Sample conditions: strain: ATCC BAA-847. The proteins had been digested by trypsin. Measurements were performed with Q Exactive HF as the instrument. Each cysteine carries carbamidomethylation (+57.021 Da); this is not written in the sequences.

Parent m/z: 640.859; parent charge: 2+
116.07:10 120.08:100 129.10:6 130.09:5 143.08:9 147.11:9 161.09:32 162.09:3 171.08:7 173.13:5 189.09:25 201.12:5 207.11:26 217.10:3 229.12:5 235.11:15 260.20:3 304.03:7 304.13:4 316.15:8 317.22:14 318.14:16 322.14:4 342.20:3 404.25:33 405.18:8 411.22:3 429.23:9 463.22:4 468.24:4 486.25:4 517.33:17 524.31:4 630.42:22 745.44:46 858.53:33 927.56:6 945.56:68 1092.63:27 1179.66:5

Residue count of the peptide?
12 amino acid residues.

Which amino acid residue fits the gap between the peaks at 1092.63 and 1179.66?
Taking the difference yields 87.03, in agreement with serine (S), residue mass 87.03.

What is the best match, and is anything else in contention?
{"TSFSLDLLSGLK": "99%"}

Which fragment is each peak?
y_1 at 147.11 | y_2 at 260.20 | y_3 at 317.22 | y_4 at 404.25 | y_5 at 517.33 | y_6 at 630.42 | y_7 at 745.44 | y_8 at 858.53 | y_9 at 945.56 | y_10 at 1092.63 | y_11 at 1179.66 | b_2 at 189.09 | y_1-H2O at 129.10 | y_1-NH3 at 130.09 | b_2-H2O at 171.08 | b_3-H2O at 318.14 | b_4-H2O at 405.18 | a_2 at 161.09 | SL-CO internal at 173.13 | SL internal at 201.12 | SF-CO internal at 207.11 | SF-H2O internal at 217.10 | LD internal at 229.12 | SF internal at 235.11 | SFS-H2O internal at 304.13 | SLD internal at 316.15 | SFS internal at 322.14 | LDL internal at 342.20 | SLDL internal at 429.23 | FSLD internal at 463.22 | Imm-F at 120.08 | a_2 13C at 162.09